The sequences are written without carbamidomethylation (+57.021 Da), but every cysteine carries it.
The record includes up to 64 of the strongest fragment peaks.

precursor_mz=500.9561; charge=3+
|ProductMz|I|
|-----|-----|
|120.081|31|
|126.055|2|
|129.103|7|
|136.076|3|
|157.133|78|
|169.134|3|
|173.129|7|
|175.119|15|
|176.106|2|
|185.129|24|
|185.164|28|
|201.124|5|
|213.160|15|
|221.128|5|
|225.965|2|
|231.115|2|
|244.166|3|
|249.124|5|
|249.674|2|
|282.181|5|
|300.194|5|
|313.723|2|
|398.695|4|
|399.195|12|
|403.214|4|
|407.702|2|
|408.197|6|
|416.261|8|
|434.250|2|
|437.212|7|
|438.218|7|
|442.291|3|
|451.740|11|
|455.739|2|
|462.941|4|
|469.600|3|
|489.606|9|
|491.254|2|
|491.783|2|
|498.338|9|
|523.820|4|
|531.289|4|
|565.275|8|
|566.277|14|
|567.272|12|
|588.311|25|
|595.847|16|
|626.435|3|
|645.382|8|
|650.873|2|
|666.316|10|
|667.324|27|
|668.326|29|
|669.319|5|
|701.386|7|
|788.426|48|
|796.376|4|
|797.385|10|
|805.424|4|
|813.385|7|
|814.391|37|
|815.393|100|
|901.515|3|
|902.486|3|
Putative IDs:
1) NPVGSYSGIKPLIR, 90%
Elemental formula: C68H113N19O19 | Calculated mass: 1499.8460 Da | Precursor mass error: +0.3 ppm | Backbone bonds with an ion: 8 of 13 | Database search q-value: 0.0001 | Observed mass: 1499.846 Da
Fragment ions: y1 at 175.119, y4 at 498.338, y4²⁺ at 249.674, y5 at 626.435, y5²⁺ at 313.723, y8²⁺ at 442.291, y9²⁺ at 523.820, y11²⁺ at 595.847, y12²⁺ at 645.382, y13³⁺ at 462.941, b5-H2O at 437.212, imm(Y) at 136.076
Probable second peptide in the scan: VLSIGDGIAR (2+, m/z 500.79): b2 at 213.160, b3 at 300.194, y4 at 416.261, y5 at 531.289, y6 at 588.311, y8 at 788.426, y9 at 901.515

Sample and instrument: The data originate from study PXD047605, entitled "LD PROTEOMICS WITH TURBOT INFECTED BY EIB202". The sample under study is from Scophthalmus maximus. Experimental condition: material: liver lipid droplets; time: 48 hours post-injection; treatment: PBS injection (control). The digest was prepared with trypsin. Instrument: Q Exactive HF, HCD.